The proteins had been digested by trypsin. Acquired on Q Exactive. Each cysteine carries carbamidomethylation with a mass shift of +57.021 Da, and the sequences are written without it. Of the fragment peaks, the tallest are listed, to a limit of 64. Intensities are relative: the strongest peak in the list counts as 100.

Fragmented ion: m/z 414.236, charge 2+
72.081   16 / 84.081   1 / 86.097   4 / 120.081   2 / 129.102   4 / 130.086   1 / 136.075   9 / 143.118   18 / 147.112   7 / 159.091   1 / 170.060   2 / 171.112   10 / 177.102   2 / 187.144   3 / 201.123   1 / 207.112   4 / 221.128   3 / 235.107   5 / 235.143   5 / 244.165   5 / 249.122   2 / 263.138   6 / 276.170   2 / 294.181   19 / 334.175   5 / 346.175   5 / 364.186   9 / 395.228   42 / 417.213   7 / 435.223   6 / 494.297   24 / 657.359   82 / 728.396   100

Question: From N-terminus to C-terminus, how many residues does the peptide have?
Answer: It has 7 residues.

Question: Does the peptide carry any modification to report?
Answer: No.

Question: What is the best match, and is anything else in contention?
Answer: VAYVTFK
How sure: almost certain, 99%

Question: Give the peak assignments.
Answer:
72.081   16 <imm. V> / 84.081   1 <imm. K-NH3> / 86.097   4 <?> / 120.081   2 <imm. F> / 129.102   4 <y1-H2O+> / 130.086   1 <y1-NH3+> / 136.075   9 <imm. Y> / 143.118   18 <a2+> / 147.112   7 <y1+> / 159.091   1 <?> / 170.060   2 <?> / 171.112   10 <b2+> / 177.102   2 <?> / 187.144   3 <?> / 201.123   1 <internal-VT> / 207.112   4 <internal-AY-CO> / 221.128   3 <internal-TF-CO> / 235.107   5 <internal-AY> / 235.143   5 <internal-YV-CO> / 244.165   5 <?> / 249.122   2 <internal-TF> / 263.138   6 <internal-YV> / 276.170   2 <y2-H2O+> / 294.181   19 <y2+> / 334.175   5 <b3+> / 346.175   5 <internal-YVT-H2O> / 364.186   9 <internal-YVT> / 395.228   42 <y3+> / 417.213   7 <?> / 435.223   6 <internal-AYVT> / 494.297   24 <y4+> / 657.359   82 <y5+> / 728.396   100 <y6+>

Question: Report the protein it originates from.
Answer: RRM domain-containing protein (KY290_030264, A0ABQ7UN42), residues 44 to 50; it is shared, with other genes numbering 1.

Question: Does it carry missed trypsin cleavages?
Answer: There are none.

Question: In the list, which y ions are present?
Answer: y1, y2, y3, y4, y5 and y6.